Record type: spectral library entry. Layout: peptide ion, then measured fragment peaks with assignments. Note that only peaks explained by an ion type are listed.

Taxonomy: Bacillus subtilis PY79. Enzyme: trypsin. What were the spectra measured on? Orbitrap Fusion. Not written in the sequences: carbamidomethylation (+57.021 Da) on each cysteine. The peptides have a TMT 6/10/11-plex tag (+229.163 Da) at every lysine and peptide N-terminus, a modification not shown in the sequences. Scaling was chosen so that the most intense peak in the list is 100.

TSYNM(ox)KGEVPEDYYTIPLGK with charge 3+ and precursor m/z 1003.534
136.076 5 Imm-Y
230.170 47 intact tag
331.218 5 b1
342.130 11 internal PED
376.277 18 y1
433.298 29 y2
505.194 5 internal PEDY
546.383 12 y3
553.320 7 a3
643.436 100 y4
667.364 7 a4
695.358 9 b4
756.520 9 y5
857.568 7 y6
1192.676 5 b7-CH4SO
1321.718 62 b8-CH4SO
1385.715 10 b8
1420.780 27 b9-CH4SO
1484.788 6 b9
1646.880 6 b11-CH4SO
1761.910 54 b12-CH4SO
1825.908 6 b12
1924.981 16 b13-CH4SO
2088.036 9 b14-CH4SO
Probability: 0.99

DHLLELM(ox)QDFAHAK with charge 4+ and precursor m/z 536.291
110.072 19 Imm-H
120.081 8 Imm-F
230.171 27 intact tag
345.198 17 b1
376.277 83 y1
447.315 45 y2
454.263 30 a2
482.258 100 b2
567.348 10 a3
584.374 47 y3
595.342 49 b3
655.411 20 y4
708.427 17 b4
802.481 15 y5
837.469 34 b5
917.506 13 y6
950.554 11 b6
1028.540 12 y7-NH3
1045.566 9 y7
1128.600 16 y8-CH4SO
1192.601 8 y8
1241.687 12 y9-CH4SO
Probability: 0.99

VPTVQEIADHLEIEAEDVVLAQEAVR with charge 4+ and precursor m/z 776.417
102.055 8 Imm-E
110.071 8 Imm-H
175.119 13 y1
230.171 38 intact tag
245.077 6 internal ED
301.244 7 a1
329.239 15 b1
602.328 7 y5
673.365 41 y6
786.449 41 y7
883.510 6 b6
885.518 24 y8
1182.662 19 b9
1291.726 19 a10
1319.721 41 b10
1432.801 23 b11
1561.847 100 b12
1674.930 34 b13
1803.974 44 b14
1875.008 19 b15
2119.081 54 b17
Probability: 0.99

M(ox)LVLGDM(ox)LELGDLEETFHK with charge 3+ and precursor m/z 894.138
110.071 30 Imm-H
120.081 20 Imm-F
230.171 100 intact tag
286.141 26 internal LGD
320.092 16 internal GDM(ox)
376.277 98 y1
490.291 19 b2
513.336 93 y2
525.362 37 b3-CH4SO
589.360 50 b3
638.446 26 b4-CH4SO
660.402 32 y3
702.444 32 b4
761.453 23 y4
810.494 56 b6-CH4SO
874.493 75 b6
890.494 22 y5
957.529 38 b7-CH4SO
1019.538 14 y6
1021.529 42 b7
1132.620 18 y7
1304.670 20 y9
Probability: 0.98

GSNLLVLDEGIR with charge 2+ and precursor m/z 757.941
158.093 8 y1-NH3
175.119 25 y1
230.171 52 intact tag
345.226 29 y3
474.269 61 y4
488.269 22 b3
573.358 18 a4
601.353 41 b4
686.442 7 a5
714.438 50 b5
801.450 9 y7
813.507 29 b6
914.534 10 y8
926.591 6 b7
1041.618 25 b8
1227.690 9 b10
1514.880 100 precursor
Probability: 0.99